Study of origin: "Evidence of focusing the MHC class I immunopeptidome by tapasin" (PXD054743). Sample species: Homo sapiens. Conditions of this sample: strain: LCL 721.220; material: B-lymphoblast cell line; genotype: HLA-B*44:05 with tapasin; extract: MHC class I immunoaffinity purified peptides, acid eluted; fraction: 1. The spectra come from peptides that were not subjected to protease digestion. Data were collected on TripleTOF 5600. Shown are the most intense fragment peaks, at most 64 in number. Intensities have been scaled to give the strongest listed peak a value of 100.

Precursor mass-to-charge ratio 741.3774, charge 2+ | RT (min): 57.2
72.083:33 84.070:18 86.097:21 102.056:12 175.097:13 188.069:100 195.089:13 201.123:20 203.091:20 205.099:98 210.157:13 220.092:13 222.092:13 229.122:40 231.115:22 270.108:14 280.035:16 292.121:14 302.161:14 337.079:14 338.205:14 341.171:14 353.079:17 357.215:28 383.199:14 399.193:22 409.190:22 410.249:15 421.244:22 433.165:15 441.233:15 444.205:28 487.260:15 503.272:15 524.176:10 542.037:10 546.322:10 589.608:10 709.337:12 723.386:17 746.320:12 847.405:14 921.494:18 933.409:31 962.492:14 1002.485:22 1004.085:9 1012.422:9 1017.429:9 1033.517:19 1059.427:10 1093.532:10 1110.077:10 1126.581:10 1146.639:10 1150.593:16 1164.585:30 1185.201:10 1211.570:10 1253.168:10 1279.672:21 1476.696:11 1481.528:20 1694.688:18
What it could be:
1. VEQSYQKVMALW (prob. 0.99)
Elemental formula: C68H104N16O19S
Mass error: +1.2 ppm
Intensity explained: 25%
Cleavages seen: 6 of 11
Protein match: Microtubule-actin cross-linking factor 1, isoforms 1/2/3/4/5 (MACF1, Q9UPN3)
Protein's organism: Homo sapiens
Precursor neutral mass: 1480.740 Da
Residues the ladder does not order: V1-E2, Q3-S4, Y5-V8
Ion assignments: 205.099 y_1, 229.122 b_2, 444.205 b_4, 962.492 b_8, 1093.532 b_9, 1164.585 b_10, 201.123 a_2, 72.083 V immonium, 86.097 L/I immonium, 102.056 E immonium